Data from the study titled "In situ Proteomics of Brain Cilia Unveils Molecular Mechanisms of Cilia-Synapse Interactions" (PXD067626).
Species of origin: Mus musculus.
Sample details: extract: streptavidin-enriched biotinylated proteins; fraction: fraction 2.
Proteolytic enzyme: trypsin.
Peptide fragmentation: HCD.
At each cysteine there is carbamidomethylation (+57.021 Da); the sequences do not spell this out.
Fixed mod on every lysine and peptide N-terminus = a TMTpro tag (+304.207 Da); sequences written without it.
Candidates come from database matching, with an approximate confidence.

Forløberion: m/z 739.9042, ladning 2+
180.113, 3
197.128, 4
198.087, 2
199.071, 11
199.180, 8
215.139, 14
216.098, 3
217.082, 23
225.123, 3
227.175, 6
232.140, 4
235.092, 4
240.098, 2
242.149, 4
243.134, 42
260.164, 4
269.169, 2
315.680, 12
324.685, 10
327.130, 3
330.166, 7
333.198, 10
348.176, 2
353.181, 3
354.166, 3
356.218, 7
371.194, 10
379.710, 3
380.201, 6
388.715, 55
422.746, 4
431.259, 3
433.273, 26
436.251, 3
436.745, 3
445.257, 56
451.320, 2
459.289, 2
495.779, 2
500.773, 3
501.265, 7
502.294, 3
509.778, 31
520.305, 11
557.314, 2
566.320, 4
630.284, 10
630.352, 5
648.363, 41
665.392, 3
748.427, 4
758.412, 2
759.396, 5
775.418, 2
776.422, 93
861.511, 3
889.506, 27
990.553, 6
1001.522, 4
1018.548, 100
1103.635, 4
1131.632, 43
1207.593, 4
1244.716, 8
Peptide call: QSQQLELLES
Reliability: firm
Mods: only the fixed ones | Calculated mass: 1477.7949 Da | Explained intensity: 66% | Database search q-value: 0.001 | Protein match: Plexin-C1 (Plxnc1, Q9QZC2) | Location: 983-992 | Precursor neutral mass: 1477.794 Da | Cleavage: one end was not made by the enzyme
Peaks accounted for: 235.092 (y2), 348.176 (y3), 433.273 (b1), 520.305 (b2), 648.363 (b3), 776.422 (b4), 889.506 (b5), 1018.548 (b6), 1131.632 (b7), 1244.716 (b8), 217.082 (y2-H2O), 330.166 (y3-H2O), 502.294 (b2-H2O), 630.352 (b3-H2O), 758.412 (b4-H2O), 759.396 (b4-NH3), 1001.522 (b6-NH3), 748.427 (a4), 861.511 (a5), 990.553 (a6), 1103.635 (a7), 198.087 (int. SQ-H2O), 199.180 (int. LL-CO), 215.139 (int. LE-CO), 216.098 (int. SQ), 225.123 (int. LE-H2O), 227.175 (int. LL), 242.149 (int. QL), 243.134 (int. LE), 353.181 (int. QLE-H2O), 356.218 (int. LEL), 371.194 (int. QLE)